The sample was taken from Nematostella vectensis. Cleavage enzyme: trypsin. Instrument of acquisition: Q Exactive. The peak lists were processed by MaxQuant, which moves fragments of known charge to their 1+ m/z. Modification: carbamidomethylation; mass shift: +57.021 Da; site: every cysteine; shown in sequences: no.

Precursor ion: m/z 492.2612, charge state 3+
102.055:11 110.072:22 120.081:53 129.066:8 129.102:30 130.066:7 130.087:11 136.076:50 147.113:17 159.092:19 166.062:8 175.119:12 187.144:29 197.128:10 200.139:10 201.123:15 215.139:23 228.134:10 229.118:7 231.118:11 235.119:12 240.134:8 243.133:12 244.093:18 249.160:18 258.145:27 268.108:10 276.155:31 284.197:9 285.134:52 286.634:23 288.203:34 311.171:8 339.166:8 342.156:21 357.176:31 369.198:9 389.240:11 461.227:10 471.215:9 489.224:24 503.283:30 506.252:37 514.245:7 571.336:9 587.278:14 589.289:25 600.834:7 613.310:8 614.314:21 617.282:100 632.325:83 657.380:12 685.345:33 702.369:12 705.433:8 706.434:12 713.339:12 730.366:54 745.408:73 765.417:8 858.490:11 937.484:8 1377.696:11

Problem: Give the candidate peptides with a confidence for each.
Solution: {"FHGFQILENIEK": "99%"}

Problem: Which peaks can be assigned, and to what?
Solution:
mz,ion
147.113,y(1)+
276.155,y(2)+
389.240,y(3)+
503.283,y(4)+
632.325,y(5)+
745.408,y(6)+
858.490,y(7)+
285.134,b(2)+
342.156,b(3)+
489.224,b(4)+
617.282,b(5)+
730.366,b(6)+
129.102,y(1)-H2O+
130.087,y(1)-NH3+
258.145,y(2)-H2O+
130.066,y(2)-NH3++
614.314,y(5)-H2O+
471.215,b(4)-H2O+
713.339,b(6)-NH3+
357.176,b(6)-NH3++
461.227,a(4)+
589.289,a(5)+
702.369,a(6)+
200.139,internal NI-CO
215.139,internal LE-CO
228.134,internal NI
243.133,internal LE
244.093,internal EN
102.055,immonium E
110.072,immonium H
120.081,immonium F